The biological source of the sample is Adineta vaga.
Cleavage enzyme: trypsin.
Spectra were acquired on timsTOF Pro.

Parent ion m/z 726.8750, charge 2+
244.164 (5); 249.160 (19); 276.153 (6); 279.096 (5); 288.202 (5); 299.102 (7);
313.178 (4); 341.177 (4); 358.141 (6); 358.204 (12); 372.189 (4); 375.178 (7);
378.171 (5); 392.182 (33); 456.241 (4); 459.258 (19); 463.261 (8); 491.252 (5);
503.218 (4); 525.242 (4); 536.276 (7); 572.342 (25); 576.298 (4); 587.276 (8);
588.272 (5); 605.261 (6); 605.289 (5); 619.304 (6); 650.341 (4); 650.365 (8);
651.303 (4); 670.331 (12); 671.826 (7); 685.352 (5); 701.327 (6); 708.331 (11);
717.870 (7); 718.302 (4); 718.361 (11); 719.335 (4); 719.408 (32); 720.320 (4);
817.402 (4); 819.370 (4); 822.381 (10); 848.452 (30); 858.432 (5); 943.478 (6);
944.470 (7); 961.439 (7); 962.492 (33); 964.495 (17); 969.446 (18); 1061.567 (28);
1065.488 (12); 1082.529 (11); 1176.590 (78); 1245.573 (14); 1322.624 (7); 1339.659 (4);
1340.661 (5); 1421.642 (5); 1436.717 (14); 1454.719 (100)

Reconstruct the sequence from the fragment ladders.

Precursor m/z 726.8750, charge 2+, neutral mass 1451.735 Da.

y ladder, read from the C-terminal end, beginning with water plus a proton (19.018):
y2 244.164: +225.146 = a gap, perhaps K + P
y3 358.204: +114.040 = N
y4 459.258: +101.054 = T
y5 572.342: +113.084 = L/I
y6 719.408: +147.066 = F
y7 848.452: +129.044 = E
y8 962.492: +114.040 = N
y9 1061.567: +99.075 = V
y10 1176.590: +115.023 = D
y11 1339.659: +163.069 = Y
The last y ion falls 113.08 short of MH+, which corresponds to L/I

In the b series, reading runs from the N-terminus and begins at a proton (1.007):
b? 392.182: +391.175 = an unresolved gap
b? 491.252: +99.070 = V
b? 605.289: +114.037 = N

These steps get as far as LYDVNEFLTN<gap 225.146>, leaving the gaps open. Mass does not tell L from I, so L stands for either.

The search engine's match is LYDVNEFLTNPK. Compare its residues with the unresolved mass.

Gap 225.146 -> PK (225.148)
The peptide's calculated mass is 1451.730 Da.

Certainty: 99%
Peak labels:
y2 +PK 244.164
y3 +N 358.204
y4 +T 459.258
y5 +L 572.342
y6 +F 719.408
y7 +E 848.452
y8 +N 962.492
y9 +V 1061.567
y10 +D 1176.590
y11 +Y 1339.659
y11++ 670.331
b3 +LYD 392.182
b4 +V 491.252
b5 +N 605.289
y3-NH3 341.177
y8-H2O 944.470
y11-NH3 1322.624
b5-H2O 587.276
b5-NH3 588.272
a2 249.160
precursor-H2O++ 717.870
precursor-NH3++ 718.361
int. YD 279.096
y11 13C 1340.661